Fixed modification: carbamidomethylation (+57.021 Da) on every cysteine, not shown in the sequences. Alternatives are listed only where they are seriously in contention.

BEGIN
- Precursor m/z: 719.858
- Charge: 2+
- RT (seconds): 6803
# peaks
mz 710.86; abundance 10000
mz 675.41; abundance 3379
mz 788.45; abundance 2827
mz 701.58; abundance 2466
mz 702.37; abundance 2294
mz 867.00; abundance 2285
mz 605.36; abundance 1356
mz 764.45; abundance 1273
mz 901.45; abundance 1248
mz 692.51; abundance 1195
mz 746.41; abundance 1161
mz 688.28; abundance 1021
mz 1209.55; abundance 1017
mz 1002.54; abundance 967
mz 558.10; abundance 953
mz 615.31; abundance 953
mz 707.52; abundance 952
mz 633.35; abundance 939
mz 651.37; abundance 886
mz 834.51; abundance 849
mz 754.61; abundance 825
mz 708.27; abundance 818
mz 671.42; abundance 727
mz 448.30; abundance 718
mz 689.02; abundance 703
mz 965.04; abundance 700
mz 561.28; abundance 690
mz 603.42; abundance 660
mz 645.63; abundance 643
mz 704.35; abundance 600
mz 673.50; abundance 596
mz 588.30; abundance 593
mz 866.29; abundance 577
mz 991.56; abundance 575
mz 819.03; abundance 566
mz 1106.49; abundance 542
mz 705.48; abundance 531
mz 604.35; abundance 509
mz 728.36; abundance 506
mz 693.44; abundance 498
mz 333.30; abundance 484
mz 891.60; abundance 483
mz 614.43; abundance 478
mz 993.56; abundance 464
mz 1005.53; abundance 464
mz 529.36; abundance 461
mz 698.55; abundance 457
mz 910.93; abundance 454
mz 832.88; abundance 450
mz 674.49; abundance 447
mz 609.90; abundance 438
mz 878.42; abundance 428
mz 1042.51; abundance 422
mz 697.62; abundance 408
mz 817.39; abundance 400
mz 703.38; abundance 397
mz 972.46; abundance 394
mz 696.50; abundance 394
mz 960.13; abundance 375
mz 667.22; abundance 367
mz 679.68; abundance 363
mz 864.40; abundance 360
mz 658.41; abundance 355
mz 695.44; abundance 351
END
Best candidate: SDSFTLINLDGTR
Match probability: 90%
Alternative assignments: none found
Chemical formula: C61H99N17O23
Theoretical neutral mass: 1437.7100 Da
Bond coverage: 7 of 12
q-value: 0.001
Neutral mass: 1437.701 Da
Assignments:
parent-H2O^2+ 710.86
y6 675.41
y7 788.45
b7 764.45
y8 901.45
b7-H2O 746.41
y9 1002.54
b6-H2O 633.35
b6 651.37
y4 448.30
y5 561.28
b9 991.56
b10 1106.49
y3 333.30
b8 878.42
y6-NH3 658.41

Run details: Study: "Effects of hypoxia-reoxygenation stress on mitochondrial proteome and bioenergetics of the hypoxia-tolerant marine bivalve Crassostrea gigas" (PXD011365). The sample analysed here came from Magallana gigas. The sample: material: gill mitochondria; extract: phosphoprotein-enriched mitochondrial proteins. The proteins were cleaved with trypsin. The technique used to fragment the peptides was CID. Fragment m/z values are accurate only to about 0.5.